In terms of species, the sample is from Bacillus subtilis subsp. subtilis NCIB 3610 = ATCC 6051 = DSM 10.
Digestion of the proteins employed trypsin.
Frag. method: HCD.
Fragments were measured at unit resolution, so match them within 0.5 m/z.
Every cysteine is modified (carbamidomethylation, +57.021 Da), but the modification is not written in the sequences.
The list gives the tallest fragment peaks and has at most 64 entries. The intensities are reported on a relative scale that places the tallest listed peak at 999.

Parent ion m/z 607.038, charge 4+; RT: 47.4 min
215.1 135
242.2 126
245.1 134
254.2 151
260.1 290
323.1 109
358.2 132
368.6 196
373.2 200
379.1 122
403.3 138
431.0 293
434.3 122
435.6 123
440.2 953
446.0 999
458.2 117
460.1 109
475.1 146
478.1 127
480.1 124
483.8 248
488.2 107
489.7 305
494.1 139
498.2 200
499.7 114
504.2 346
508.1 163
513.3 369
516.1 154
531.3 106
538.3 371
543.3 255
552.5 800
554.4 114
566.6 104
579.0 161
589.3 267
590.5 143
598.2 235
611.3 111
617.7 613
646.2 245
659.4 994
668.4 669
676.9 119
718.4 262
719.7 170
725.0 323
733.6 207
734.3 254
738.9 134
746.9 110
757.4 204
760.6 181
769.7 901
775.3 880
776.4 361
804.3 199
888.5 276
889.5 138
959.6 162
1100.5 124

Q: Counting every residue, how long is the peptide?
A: Its length is 22 residues.

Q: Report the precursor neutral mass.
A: Neutral mass = 4 × (m/z − 1.00728) = 2424.123 Da.

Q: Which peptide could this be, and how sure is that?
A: ANHSCGHDSHMTMALGTLMLLK (prob. 0.99)

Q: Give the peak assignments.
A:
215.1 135 none
242.2 126 none
245.1 134 none
254.2 151 none
260.1 290 y2
323.1 109 b3
358.2 132 none
368.6 196 none
373.2 200 y3
379.1 122 none
403.3 138 none
431.0 293 none
434.3 122 none
435.6 123 none
440.2 953 b8^2+
446.0 999 b12^3+
458.2 117 none
460.1 109 none
475.1 146 none
478.1 127 none
480.1 124 none
483.8 248 none
488.2 107 none
489.7 305 b13^3+
494.1 139 none
498.2 200 none
499.7 114 none
504.2 346 y4
508.1 163 none
513.3 369 b14^3+
516.1 154 none
531.3 106 none
538.3 371 none
543.3 255 none
552.5 800 b10^2+
554.4 114 none
566.6 104 none
579.0 161 none
589.3 267 none
590.5 143 none
598.2 235 none
611.3 111 none
617.7 613 b11^2+
646.2 245 none
659.4 994 b12-18^2+
668.4 669 b12^2+
676.9 119 none
718.4 262 y6
719.7 170 none
725.0 323 none
733.6 207 b13^2+
734.3 254 none
738.9 134 none
746.9 110 none
757.4 204 y7-18
760.6 181 none
769.7 901 b14^2+
775.3 880 y7
776.4 361 y7 13C
804.3 199 none
888.5 276 y8
889.5 138 y8 13C
959.6 162 y9
1100.5 124 none

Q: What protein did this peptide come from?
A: Amidohydrolase AmhX (amhX, P54983), residues 86 to 107.